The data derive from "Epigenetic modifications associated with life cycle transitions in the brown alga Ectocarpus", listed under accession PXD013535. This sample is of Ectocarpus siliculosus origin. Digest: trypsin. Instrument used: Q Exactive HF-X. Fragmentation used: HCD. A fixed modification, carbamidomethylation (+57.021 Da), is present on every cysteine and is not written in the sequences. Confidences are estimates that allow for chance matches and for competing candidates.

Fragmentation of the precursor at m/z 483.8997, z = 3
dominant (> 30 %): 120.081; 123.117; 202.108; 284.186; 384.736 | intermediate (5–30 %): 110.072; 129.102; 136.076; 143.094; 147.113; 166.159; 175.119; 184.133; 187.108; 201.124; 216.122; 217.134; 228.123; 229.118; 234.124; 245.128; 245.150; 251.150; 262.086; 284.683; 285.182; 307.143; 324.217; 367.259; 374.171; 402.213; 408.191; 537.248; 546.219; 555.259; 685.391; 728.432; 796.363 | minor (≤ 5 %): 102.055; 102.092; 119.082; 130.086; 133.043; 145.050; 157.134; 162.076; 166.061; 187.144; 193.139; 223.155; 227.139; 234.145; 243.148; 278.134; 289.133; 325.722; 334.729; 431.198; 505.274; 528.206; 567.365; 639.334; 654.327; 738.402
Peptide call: LHPFEGDVFTCK (confidence 0.99)
Chemical formula: C66H96N16O19S | Error: +1.0 ppm | Matched intensity: 30% | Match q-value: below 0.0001 | Protein: PPM-type phosphatase domain-containing protein (Esi_0136_0048, D7FJS4) | Residues: 276-287 | Organism: Ectocarpus siliculosus | Residues the ladder does not order: L1-H2, P3-D7
Ion assignments: [(147.113, "y1"), (307.143, "y2"), (408.191, "y3"), (555.259, "y4"), (278.134, "y4²⁺"), (654.327, "y5"), (251.150, "b2"), (796.363, "b7"), (129.102, "y1-H2O"), (130.086, "y1-NH3"), (289.133, "y2-H2O"), (537.248, "y4-H2O"), (223.155, "a2"), (374.171, "int. PFE"), (546.219, "int. PFEGD"), (102.055, "immonium E"), (110.072, "immonium H"), (120.081, "immonium F"), (133.043, "immonium C(cam)")]